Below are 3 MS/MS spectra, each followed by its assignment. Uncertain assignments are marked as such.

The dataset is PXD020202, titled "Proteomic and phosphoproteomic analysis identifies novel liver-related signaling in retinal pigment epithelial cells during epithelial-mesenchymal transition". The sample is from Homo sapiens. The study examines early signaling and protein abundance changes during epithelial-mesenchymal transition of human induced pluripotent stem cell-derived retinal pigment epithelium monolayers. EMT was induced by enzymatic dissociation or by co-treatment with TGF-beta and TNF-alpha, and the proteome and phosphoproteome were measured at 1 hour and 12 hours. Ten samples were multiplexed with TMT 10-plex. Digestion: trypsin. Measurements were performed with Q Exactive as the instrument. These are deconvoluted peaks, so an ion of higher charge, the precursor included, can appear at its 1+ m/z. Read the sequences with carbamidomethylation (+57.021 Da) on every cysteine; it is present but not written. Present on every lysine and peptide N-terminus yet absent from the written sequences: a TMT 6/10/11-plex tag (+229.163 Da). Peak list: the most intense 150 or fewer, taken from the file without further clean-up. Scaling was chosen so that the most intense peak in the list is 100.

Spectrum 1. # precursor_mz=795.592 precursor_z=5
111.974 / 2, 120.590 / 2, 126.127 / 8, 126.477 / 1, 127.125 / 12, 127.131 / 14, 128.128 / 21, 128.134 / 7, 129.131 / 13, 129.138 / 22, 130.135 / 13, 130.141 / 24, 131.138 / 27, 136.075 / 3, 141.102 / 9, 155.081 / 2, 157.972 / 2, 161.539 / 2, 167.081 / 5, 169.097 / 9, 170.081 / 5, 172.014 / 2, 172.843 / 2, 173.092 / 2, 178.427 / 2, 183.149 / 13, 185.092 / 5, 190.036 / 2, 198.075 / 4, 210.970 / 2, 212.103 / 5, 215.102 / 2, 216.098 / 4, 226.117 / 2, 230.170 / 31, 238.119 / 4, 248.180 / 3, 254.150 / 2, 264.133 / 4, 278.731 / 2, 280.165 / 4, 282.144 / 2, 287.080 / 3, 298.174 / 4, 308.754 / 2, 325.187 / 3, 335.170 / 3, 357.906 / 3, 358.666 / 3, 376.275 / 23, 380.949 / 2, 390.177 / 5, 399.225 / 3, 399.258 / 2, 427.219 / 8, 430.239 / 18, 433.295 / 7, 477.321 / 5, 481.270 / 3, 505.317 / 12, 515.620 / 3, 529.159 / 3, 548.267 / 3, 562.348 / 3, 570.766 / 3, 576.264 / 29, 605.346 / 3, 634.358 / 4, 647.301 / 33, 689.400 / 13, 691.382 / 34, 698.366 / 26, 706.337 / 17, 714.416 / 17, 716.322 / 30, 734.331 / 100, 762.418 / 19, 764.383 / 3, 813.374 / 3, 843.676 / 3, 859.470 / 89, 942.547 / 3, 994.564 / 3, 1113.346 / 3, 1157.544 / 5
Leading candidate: CGEASPPSAACGS[Phospho]PASQLVATPSLELGPIPAGEEK - weak, 40% / CGEASPPSAACGSPASQLVAT[Phospho]PSLELGPIPAGEEK - very weak, 30% / CGEASPPSAACGSPAS[Phospho]QLVATPSLELGPIPAGEEK - very weak, 10% / CGEASPPSAACGSPASQLVATPS[Phospho]LELGPIPAGEEK - very weak, 10%
Localization is not certain.
Organism: Homo sapiens
Fragment matches (best match): 126.13 [tag reporter], 127.13 [tag reporter], 127.13 [tag reporter], 128.13 [tag reporter], 128.13 [tag reporter], 129.13 [tag reporter], 129.14 [tag reporter], 130.14 [tag reporter], 130.14 [tag reporter], 131.14 [tag reporter], 141.10 [int(PA-CO)], 155.08 [int(GP)], 167.08 [int(SP-H2O)], 169.10 [int(PA)], 173.09 [int(AT)], 185.09 [int(SP)], 216.10 [int(SQ)], 226.12 [int(PAG)], 230.17 [whole tag], 264.13 [int(SPP-H2O)], 280.17 [int(PSL-H2O)], 282.14 [int(SPP)], 298.17 [int(PSL)], 376.28 [y1], 399.23 [int(TPSL)], 427.22 [int(PSLE)], 430.24 [y6(2+)], 505.32 [y2], 548.27 [a3], 576.26 [b3], 634.36 [y3], 647.30 [b4], 691.38 [y4], 706.34 [a5], 716.32 [b5-H2O], 734.33 [b5], 762.42 [y5], 813.37 [b6-H2O], 859.47 [y6], 1157.54 [b10]

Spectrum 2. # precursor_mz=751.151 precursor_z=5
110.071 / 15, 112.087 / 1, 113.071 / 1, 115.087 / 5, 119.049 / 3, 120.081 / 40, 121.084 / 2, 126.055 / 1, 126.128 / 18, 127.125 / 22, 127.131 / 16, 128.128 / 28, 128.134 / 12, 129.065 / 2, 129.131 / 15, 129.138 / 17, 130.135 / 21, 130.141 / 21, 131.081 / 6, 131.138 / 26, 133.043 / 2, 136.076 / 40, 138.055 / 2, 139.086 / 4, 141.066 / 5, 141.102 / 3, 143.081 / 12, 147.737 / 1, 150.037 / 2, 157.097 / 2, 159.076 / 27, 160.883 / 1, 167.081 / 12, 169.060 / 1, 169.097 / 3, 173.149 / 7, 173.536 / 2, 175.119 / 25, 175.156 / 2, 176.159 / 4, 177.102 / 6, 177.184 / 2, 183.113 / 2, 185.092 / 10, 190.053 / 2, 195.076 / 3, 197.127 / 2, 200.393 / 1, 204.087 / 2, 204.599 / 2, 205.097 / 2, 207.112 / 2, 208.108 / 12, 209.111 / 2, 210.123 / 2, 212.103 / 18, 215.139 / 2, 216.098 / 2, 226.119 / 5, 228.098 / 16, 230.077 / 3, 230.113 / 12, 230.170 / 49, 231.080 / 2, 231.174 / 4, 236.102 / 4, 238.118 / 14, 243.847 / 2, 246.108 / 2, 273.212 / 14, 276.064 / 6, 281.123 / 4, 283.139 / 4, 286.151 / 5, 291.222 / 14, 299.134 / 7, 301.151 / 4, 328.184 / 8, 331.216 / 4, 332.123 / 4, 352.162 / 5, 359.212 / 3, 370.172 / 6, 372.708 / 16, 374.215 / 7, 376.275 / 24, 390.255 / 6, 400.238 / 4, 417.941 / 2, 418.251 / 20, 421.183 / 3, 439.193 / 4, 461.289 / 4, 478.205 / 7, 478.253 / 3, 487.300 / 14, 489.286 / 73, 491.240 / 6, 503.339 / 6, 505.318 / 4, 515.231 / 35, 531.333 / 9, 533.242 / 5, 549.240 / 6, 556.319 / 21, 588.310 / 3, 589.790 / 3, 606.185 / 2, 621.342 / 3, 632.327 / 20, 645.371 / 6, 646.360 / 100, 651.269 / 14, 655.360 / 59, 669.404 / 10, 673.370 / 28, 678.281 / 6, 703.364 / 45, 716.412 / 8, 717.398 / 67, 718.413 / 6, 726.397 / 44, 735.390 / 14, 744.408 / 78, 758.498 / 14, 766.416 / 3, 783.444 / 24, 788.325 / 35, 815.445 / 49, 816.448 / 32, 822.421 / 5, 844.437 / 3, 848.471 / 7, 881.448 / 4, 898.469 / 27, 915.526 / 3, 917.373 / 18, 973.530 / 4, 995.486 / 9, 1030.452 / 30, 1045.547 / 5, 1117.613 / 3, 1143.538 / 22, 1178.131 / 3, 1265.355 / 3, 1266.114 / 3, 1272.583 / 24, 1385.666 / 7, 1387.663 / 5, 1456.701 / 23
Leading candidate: STAPSAAAS[Phospho]ASASAAASSPAGGGAEALELLEHCGVCR - very weak, 25% / STAPSAAASAS[Phospho]ASAAASSPAGGGAEALELLEHCGVCR - very weak, 25% / STAPSAAASASASAAASS[Phospho]PAGGGAEALELLEHCGVCR - very weak, 20% / STAPSAAASASAS[Phospho]AAASSPAGGGAEALELLEHCGVCR - very weak, 10% / something unlisted - very weak, 20%
Localization is not certain.
Fragment matches (best match): 110.07 [H immonium], 112.09 [R-NH3 immonium], 126.13 [tag reporter], 127.13 [tag reporter], 127.13 [tag reporter], 128.13 [tag reporter], 128.13 [tag reporter], 129.13 [tag reporter], 129.14 [tag reporter], 130.14 [tag reporter], 130.14 [tag reporter], 131.14 [tag reporter], 133.04 [C(cam) immonium], 175.12 [y1], 212.10 [int(SAA-H2O)], 226.12 [int(PAG)], 228.10 [int(SAS-H2O)], 230.11 [int(SAA)], 230.17 [whole tag], 231.17 [whole tag 13C], 246.11 [int(SAS)], 283.14 [int(PAGG)], 301.15 [int(SAAA)], 390.26 [a2], 400.24 [b2-H2O], 418.25 [b2], 461.29 [a3], 489.29 [b3], 491.24 [y4], 651.27 [y5], 655.36 [b5-H2O], 673.37 [b5], 716.41 [a6], 726.40 [b6-H2O], 744.41 [b6], 788.33 [y6], 815.45 [b7], 816.45 [b7 13C], 917.37 [y7], 1030.45 [y8], 1143.54 [y9], 1272.58 [y10], 1385.67 [y11], 1456.70 [y12]

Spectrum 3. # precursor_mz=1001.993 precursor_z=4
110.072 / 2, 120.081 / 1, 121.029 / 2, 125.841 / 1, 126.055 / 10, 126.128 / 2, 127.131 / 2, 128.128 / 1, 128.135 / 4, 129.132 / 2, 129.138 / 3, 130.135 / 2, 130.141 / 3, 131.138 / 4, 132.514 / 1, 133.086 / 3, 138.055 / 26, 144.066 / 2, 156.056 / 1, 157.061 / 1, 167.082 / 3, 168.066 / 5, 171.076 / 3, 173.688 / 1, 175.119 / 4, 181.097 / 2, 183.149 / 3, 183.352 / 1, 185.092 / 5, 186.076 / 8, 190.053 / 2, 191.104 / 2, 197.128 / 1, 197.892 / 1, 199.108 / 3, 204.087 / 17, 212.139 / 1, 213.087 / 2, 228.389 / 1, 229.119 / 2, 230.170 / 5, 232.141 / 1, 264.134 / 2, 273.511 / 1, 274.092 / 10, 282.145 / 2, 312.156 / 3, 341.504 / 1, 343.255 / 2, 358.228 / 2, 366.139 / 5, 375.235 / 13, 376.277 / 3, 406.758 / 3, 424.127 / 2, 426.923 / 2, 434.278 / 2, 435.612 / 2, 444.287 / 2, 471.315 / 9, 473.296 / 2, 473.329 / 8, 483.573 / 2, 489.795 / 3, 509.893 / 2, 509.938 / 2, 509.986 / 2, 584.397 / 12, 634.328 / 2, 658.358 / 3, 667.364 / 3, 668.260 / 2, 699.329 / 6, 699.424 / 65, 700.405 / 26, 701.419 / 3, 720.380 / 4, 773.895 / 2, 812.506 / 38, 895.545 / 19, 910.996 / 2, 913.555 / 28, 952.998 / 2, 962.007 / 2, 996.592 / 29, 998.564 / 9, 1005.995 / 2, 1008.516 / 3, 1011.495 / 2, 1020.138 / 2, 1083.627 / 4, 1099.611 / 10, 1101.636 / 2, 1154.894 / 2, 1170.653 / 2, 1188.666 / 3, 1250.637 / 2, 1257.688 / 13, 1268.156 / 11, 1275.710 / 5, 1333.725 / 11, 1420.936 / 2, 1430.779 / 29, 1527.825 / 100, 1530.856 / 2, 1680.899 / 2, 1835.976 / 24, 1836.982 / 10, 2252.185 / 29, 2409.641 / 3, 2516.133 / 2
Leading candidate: IGALDLTTSSS[Phospho]PTTTTQSPAAS[Phospho]PPPHTGQIPLDLSR - very weak, 25% / IGALDLTTSSSPT[Phospho]TTTQSPAAS[Phospho]PPPHTGQIPLDLSR - very weak, 15% / IGALDLTTSSSPTT[Phospho]TTQSPAAS[Phospho]PPPHTGQIPLDLSR - very weak, 10% / IGALDLTTSSSPTTT[Phospho]TQSPAAS[Phospho]PPPHTGQIPLDLSR - very weak, 10% / something unlisted - weak, 40%
Localization is not certain.
Fragment matches (best match): 110.07 [H immonium], 126.13 [tag reporter], 127.13 [tag reporter], 128.13 [tag reporter], 128.14 [tag reporter], 129.13 [tag reporter], 129.14 [tag reporter], 130.14 [tag reporter], 130.14 [tag reporter], 131.14 [tag reporter], 167.08 [int(SP-H2O)], 175.12 [y1], 181.10 [int(PT-H2O)], 185.09 [int(SP)], 199.11 [int(PT)], 229.12 [int(LD)], 230.17 [whole tag], 343.26 [b1], 375.24 [y3], 471.32 [b3], 584.40 [b4], 634.33 [int(PHTGQI)], 658.36 [y12-H2O(2+)], 667.36 [y12(2+)], 699.42 [b5], 700.41 [y6], 812.51 [b6], 895.55 [b7-H2O], 913.56 [b7], 962.01 [y19-H3PO4(2+)], 996.59 [b8-H2O], 998.56 [y9], 1083.63 [b9-H2O], 1099.61 [y10], 1101.64 [b9], 1170.65 [b10-H2O], 1188.67 [b10], 1257.69 [b11-H3PO4], 1333.73 [y12], 1430.78 [y13], 1527.83 [y14], 1835.98 [y18-H3PO4], 1836.98 [y18-H3PO4 13C]